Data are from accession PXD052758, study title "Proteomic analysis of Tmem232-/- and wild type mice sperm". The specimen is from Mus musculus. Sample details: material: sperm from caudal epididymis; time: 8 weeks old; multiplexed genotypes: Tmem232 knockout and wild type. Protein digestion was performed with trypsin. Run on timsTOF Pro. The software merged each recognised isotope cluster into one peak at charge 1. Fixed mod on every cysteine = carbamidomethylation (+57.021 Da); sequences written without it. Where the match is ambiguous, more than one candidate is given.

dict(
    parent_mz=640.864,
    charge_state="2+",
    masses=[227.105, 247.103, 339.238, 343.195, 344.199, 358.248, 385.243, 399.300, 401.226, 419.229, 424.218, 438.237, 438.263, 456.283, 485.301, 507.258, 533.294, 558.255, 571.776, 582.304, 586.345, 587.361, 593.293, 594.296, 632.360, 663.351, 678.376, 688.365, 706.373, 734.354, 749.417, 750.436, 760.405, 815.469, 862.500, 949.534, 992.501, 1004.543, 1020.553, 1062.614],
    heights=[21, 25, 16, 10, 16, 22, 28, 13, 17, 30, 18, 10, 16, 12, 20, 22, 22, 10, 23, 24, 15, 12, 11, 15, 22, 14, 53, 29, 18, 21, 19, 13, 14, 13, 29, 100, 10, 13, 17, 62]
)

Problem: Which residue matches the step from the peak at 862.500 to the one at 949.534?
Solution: The residue matching the gap of 87.034 is serine (S), residue mass 87.032.

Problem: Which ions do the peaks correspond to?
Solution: 485.301 -> y4; 586.345 -> y5 +T; 749.417 -> y6 +Y; 862.500 -> y7 +L; 949.534 -> y8 +S; 1062.614 -> y9 +L; 419.229 -> b4; 339.238 -> y3-H2O; 1020.553 -> b9-NH3; 632.360 -> precursor-NH3(2+); 343.195 -> internal TQL; 385.243 -> internal ALSL

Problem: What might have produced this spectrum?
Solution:
1. FALSLYTQLPK	99%